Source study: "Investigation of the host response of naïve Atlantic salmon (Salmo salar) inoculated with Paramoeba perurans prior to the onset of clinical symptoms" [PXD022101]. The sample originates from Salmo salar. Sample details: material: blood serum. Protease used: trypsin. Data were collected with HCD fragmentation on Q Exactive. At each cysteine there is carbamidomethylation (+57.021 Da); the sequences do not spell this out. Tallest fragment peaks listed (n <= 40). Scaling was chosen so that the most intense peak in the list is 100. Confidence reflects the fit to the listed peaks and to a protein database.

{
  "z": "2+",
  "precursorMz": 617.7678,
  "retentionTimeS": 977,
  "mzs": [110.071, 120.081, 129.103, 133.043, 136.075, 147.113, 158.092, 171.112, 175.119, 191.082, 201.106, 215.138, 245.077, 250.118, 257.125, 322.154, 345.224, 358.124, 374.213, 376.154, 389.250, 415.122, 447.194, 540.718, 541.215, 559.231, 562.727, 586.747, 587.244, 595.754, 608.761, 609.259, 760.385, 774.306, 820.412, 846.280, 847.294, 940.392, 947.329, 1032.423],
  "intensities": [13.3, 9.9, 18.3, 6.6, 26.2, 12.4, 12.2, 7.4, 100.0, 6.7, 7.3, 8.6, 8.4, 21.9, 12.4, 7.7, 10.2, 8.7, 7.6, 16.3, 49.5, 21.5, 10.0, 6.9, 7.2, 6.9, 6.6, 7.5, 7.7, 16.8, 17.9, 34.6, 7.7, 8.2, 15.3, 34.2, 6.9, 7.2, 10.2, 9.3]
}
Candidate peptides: unassigned
Precursor neutral mass: 1233.521 Da